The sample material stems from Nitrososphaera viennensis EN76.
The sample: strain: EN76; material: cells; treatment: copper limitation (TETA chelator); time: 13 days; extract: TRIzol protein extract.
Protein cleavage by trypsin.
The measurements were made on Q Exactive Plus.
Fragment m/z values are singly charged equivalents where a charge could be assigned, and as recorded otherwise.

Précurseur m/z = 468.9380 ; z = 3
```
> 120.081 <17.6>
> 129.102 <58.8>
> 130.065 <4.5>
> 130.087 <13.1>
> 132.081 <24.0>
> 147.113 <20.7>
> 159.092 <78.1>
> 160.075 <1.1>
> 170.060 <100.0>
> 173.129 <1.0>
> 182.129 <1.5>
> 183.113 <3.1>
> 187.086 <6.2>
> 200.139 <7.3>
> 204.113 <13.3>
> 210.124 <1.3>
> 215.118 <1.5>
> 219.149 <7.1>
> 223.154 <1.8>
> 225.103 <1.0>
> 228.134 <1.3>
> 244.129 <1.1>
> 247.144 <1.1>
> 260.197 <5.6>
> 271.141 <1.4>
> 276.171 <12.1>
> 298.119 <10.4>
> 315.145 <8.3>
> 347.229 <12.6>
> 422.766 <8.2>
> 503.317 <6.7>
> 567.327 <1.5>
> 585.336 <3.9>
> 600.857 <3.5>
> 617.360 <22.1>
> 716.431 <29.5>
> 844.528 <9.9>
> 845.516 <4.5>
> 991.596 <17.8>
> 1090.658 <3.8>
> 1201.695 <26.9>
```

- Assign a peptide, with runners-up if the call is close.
  WQVFKVNGVSLK (confidence 99%)

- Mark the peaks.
  Imm-F at 120.081, y(1)-H2O at 129.102, y(1)-NH3 at 130.087, y(1) at 147.113, Imm-W at 159.092, internal QV-CO at 200.139, internal VF-CO at 219.149, internal QV at 228.134, internal GVS at 244.129, internal VF at 247.144, y(2) at 260.197, internal VNG at 271.141, internal FK at 276.171, b(2)-NH3 at 298.119, b(2) at 315.145, y(3) at 347.229, y(8)²⁺ at 422.766, y(5) at 503.317, y(11)-H2O²⁺ at 600.857, y(6) at 617.360, y(7) at 716.431, y(8) at 844.528, y(9) at 991.596, y(10) at 1090.658, y(11)-NH3 at 1201.695

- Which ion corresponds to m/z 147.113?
  m/z 147.113 is due to y(1), that is, the last residue (K), charge 1+.

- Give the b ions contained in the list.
  b2.

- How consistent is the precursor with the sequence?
  The m/z calculates to 468.9381, so the error is -0.2 ppm.

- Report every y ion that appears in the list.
  y1, y2, y3, y5, y6, y7, y8, y9 and y10.